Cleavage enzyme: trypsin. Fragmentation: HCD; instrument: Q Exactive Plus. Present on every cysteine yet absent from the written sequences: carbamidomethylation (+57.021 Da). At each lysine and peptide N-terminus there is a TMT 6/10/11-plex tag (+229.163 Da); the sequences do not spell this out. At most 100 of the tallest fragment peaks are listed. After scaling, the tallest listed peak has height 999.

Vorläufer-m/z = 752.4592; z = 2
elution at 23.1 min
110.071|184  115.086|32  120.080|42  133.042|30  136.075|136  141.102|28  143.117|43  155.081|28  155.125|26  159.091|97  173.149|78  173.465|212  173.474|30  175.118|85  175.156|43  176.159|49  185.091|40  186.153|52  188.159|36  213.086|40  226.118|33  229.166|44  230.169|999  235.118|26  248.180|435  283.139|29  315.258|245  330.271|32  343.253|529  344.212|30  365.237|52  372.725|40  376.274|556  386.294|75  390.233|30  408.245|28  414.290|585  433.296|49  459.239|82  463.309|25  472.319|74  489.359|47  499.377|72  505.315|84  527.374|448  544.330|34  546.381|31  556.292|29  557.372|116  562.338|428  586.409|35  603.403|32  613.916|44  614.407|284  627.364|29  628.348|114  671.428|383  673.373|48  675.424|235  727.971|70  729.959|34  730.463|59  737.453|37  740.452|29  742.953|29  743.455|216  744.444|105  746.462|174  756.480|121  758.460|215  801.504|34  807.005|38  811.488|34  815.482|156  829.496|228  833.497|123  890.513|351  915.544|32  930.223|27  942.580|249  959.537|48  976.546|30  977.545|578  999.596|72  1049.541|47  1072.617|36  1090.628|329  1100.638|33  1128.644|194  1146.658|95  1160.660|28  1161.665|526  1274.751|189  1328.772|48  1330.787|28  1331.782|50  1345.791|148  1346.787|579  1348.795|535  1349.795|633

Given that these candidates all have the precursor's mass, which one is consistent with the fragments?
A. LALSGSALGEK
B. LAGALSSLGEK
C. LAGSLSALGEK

A, which is LALSGSALGEK.

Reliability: 0.99
Ion assignments: y1 +K = 376.274, y2 +E = 505.315, y3 +G = 562.338, y4 +L = 675.424, y5 +A = 746.462, y6 +S = 833.497, y7 +G = 890.513, y8 +S = 977.545, y9 +L = 1090.628, y10 +A = 1161.665, b1 +L = 343.253, b2 +A = 414.290, b3 +L = 527.374, b4 +S = 614.407, b5 +G = 671.428, b6 +S = 758.460, b7 +A = 829.496, b8 +L = 942.580, b9 +G = 999.596, b10 +E = 1128.644, y3-18 = 544.330, y6-18 = 815.482, y6-18^2 = 408.245, y8-18 = 959.537, y9-18 = 1072.617, b6-18 = 740.452, b7-18 = 811.488, a1 = 315.258, a2 = 386.294, a3 = 499.377, a4 = 586.409, a6 = 730.463, a7 = 801.504, p-18^2 = 743.455, cleaved tag = 230.169